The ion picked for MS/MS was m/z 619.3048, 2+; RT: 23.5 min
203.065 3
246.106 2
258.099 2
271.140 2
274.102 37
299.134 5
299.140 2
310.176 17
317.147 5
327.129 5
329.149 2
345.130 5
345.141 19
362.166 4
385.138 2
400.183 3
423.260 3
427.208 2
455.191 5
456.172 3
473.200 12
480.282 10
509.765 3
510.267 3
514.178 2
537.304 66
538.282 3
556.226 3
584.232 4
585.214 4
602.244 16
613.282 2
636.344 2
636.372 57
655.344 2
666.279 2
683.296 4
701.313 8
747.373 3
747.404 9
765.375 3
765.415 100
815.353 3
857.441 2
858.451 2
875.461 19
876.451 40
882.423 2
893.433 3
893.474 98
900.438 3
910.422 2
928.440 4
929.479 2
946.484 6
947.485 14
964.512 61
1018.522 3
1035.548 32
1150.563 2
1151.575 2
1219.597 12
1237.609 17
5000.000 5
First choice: SDAAQEVGGIYK, probability 99%
Modifications: none; Elemental formula: C53H84N14O20; Share of listed intensity explained: 89%; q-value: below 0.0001; Protein's organism: Caulobacter vibrioides; Neutral mass: 1236.595 Da; Stretches of unproven order: S1-D2, Y11-K12
Matched peaks: 310.176 = y(2); 423.260 = y(3); 480.282 = y(4); 537.304 = y(5); 636.372 = y(6); 765.415 = y(7); 893.474 = y(8); 964.512 = y(9); 1035.548 = y(10); 203.065 = b(2); 274.102 = b(3); 345.141 = b(4); 473.200 = b(5); 602.244 = b(6); 701.313 = b(7); 815.353 = b(9); 928.440 = b(10); 747.404 = y(7)-H2O; 875.461 = y(8)-H2O; 876.451 = y(8)-NH3; 947.485 = y(9)-NH3; 1018.522 = y(10)-NH3; 509.765 = y(10)-NH3²⁺; 327.129 = b(4)-H2O; 455.191 = b(5)-H2O; 456.172 = b(5)-NH3; 584.232 = b(6)-H2O; 585.214 = b(6)-NH3; 683.296 = b(7)-H2O; 910.422 = b(10)-H2O; 246.106 = a(3); 317.147 = a(4); 900.438 = a(10); 1237.609 = precursor; 271.140 = internal AAQ; 400.183 = internal AAQE; 510.267 = y(10)-NH3²⁺ iso1

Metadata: The specimen is from Caulobacter vibrioides NA1000. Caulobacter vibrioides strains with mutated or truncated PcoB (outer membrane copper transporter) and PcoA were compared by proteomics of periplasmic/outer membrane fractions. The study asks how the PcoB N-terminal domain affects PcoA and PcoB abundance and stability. Experimental condition: strain: NA1000; medium: PYE. Cleaved with trypsin. Instrument: timsTOF Pro.